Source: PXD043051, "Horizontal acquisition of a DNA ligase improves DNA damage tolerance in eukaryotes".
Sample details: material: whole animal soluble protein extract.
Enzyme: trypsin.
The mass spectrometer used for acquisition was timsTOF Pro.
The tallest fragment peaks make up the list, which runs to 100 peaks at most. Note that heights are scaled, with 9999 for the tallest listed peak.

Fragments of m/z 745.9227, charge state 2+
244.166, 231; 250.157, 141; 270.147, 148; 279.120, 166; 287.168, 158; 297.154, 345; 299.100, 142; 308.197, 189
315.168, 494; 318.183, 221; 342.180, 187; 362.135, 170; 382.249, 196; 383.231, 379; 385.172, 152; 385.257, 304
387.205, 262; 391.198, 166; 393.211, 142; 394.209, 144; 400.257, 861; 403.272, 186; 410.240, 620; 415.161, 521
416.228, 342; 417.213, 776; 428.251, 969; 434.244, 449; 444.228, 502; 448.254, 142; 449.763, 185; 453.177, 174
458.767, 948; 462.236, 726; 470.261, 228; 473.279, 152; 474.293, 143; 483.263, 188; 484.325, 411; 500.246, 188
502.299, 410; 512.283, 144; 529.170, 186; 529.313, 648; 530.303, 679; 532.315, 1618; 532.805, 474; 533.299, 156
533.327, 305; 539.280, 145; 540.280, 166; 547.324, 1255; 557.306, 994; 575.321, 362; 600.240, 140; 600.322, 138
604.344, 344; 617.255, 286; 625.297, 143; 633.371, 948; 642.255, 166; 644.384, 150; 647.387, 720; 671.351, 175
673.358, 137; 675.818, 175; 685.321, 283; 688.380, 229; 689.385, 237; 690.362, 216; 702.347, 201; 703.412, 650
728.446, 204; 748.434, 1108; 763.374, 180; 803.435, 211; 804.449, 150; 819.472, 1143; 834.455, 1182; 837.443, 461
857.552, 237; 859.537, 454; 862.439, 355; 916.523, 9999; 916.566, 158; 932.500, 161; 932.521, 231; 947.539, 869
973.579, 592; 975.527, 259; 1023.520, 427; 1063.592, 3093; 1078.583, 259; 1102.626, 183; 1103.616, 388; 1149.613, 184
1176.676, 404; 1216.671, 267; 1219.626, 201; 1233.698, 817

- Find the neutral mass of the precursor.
  It comes to 1489.831 Da, via (m/z − 1.00728) × 2.

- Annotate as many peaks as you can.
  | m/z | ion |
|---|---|
| 385.257 | y3+ +RPL |
| 484.325 | y4+ +V |
| 647.387 | y5+ +Y |
| 748.434 | y6+ +T |
| 819.472 | y7+ +A |
| 410.240 | y7++ |
| 916.523 | y8+ +P |
| 458.767 | y8++ |
| 1063.592 | y9+ +F |
| 1176.676 | y10+ +L |
| 1233.698 | y11+ +G |
| 315.168 | b4+ |
| 428.251 | b5+ +L |
| 575.321 | b6+ +F |
| 449.763 | y8-H2O++ |
| 1216.671 | y11-NH3+ |
| 297.154 | b4-H2O+ |
| 557.306 | b6-H2O+ |
| 400.257 | a5+ |
| 547.324 | a6+ |
| 270.147 | int PAT |
| 318.183 | int GLF |
| 417.213 | int FPAT |
| 688.380 | int PATYVR |

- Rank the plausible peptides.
  GTVGLFPATYVRPL
Reliability: near certain
Not ruled out: none

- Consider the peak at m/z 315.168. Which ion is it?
  m/z 315.168 corresponds to b4+, i.e. the first 4 residues (GTVG), charge 1+.